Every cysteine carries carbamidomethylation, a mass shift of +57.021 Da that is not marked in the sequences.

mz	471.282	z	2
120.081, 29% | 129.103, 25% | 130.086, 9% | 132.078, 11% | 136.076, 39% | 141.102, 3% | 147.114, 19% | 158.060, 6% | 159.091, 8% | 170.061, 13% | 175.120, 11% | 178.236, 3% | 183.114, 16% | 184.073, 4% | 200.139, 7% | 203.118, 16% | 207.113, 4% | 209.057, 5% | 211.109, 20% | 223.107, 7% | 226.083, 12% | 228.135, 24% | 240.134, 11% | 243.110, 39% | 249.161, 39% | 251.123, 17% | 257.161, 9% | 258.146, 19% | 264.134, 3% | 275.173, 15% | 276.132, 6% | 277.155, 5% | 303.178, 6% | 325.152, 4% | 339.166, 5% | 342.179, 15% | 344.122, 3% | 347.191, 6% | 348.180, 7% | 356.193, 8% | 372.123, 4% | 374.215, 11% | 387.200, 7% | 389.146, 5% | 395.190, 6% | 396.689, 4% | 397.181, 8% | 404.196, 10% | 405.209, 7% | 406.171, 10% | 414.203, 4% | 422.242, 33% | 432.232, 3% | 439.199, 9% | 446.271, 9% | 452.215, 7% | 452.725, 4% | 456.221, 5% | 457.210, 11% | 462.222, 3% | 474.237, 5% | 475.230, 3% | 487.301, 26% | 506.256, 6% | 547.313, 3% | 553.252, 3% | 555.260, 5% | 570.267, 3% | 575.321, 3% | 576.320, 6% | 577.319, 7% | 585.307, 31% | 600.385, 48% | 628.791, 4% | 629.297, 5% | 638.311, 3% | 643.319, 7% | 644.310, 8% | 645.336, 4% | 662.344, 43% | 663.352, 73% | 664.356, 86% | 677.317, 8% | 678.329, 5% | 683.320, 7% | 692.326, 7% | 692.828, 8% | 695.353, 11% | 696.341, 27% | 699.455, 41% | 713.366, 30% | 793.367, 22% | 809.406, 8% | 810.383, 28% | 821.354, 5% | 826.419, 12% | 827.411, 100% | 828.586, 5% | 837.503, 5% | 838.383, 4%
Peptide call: NQVIIAAGR (confident)
Modifications: none; Calculated mass: 940.5454 Da; Bond coverage: 6 of 8; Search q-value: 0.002; Measured neutral mass: 940.549 Da
Annotation:
| m/z | ion |
|---|---|
| 175.120 | y1 +R |
| 303.178 | y3 +AG |
| 374.215 | y4 +A |
| 487.301 | y5 +I |
| 600.385 | y6 +I |
| 699.455 | y7 +V |
| 243.110 | b2 +NQ |
| 342.179 | b3 +V |
| 226.083 | b2-NH3 |
| 325.152 | b3-NH3 |
Further peaks fit a co-eluting peptide: LNQYFQK [z=2] - y1 147.114, b2 228.135, y2 275.173, b3 356.193, y3 422.242, y4 585.307, y5 713.366, y6 827.411

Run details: Proteins were proteolysed with trypsin. Acquisition details: instrument Orbitrap Fusion Lumos, fragmentation HCD.